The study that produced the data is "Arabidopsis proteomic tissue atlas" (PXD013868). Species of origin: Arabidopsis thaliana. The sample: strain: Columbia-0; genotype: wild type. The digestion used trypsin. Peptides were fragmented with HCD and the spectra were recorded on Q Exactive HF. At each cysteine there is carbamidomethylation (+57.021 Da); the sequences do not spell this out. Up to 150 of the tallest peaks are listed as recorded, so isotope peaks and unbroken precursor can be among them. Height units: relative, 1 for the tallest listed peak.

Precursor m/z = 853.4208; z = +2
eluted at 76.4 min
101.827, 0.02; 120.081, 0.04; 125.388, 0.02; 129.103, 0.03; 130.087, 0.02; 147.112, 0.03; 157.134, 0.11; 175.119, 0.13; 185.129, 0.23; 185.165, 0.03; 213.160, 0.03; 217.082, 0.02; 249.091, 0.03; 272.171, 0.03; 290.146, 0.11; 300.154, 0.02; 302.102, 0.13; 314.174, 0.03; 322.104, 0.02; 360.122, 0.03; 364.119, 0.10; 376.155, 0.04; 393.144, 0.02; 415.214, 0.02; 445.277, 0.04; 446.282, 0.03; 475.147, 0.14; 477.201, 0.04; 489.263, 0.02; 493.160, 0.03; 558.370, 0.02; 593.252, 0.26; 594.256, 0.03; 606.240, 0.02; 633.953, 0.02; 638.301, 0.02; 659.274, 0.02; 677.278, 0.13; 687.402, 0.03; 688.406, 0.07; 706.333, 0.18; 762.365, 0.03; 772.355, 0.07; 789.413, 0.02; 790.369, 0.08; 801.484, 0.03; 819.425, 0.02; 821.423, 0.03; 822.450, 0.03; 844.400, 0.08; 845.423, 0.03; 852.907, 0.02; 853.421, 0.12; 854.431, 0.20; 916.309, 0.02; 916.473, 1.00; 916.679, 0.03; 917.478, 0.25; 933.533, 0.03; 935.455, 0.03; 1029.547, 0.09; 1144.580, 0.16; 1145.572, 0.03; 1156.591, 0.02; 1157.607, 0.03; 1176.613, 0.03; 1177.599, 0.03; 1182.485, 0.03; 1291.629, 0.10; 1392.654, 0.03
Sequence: LAETM[Oxidation]DLPIISTDDR [confident, 99%]
Modifications: oxidation on M5
Precursor mass error: +1.8 ppm
Intensity explained: 71%
Cleavages seen: 11 of 14
Measured neutral mass: 1704.827 Da
Interpreted peaks:
ion	m/z
a2	157.134
y1	175.119
b2	185.129
internal-TD	217.082
internal-TM[Oxidation]	249.091
y2	290.146
b3	314.174
internal-TM[Oxidation]D	364.119
internal-M[Oxidation]DL	376.155
b4	415.214
internal-TM[Oxidation]DL	477.201
internal-ETM[Oxidation]D	493.160
y5	593.252
y5 M+1	594.256
b6-H2O	659.274
b6	677.278
y6	706.333
a7	762.365
b7-H2O	772.355
b7	790.369
y7	819.425
parent-CH4SO++	821.423
parent-H2O++	844.400
parent++	853.421
y8	916.473
y8 M+1	917.478
y9	1029.547
y10	1144.580
y11	1291.629
y12	1392.654